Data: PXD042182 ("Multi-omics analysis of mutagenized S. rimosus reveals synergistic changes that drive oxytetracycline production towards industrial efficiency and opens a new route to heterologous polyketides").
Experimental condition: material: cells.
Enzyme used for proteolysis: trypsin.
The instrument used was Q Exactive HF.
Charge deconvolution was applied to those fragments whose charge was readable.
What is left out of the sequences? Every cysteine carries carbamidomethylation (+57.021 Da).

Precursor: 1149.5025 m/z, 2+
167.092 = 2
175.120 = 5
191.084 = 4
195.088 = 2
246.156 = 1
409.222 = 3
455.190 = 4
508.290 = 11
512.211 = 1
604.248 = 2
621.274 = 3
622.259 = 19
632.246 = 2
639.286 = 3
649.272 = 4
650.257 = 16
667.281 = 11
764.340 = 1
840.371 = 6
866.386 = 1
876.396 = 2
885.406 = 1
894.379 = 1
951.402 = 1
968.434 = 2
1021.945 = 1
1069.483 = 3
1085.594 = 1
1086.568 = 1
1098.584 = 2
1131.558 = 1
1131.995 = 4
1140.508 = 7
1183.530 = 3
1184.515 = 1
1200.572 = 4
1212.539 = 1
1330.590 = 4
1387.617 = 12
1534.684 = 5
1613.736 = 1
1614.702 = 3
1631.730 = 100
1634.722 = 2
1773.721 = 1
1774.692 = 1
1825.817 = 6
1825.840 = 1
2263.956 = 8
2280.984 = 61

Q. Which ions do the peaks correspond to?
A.
y14: 1631.730
b7-NH3: 650.257
y12: 1387.617
y4: 508.290
b7: 667.281
precursor-H2O++: 1140.508
y7: 840.371
y16: 1825.817
y1: 175.120
y13: 1534.684
b7-H2O: 649.272
b13: 1330.590
b5-H2O: 455.190
y10: 1183.530
y9: 1069.483
y3: 409.222
a7: 639.286
y14-NH3: 1614.702
b10: 968.434
y15-NH3++: 876.396
int. GH-CO: 167.092
int. GH: 195.088
b6-H2O: 512.211
b17-NH3: 1773.721
b10-NH3: 951.402
y2: 246.156
b9-NH3: 894.379
b8: 764.340
y14-H2O: 1613.736

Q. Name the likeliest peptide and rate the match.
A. QGATDGHPFGFNTQGCDVYAR
Assignment confidence: 99%

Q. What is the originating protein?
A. Glutathione transport system permease protein GsiD (gsiD3, A0ABY3Z143), residues 81 to 101.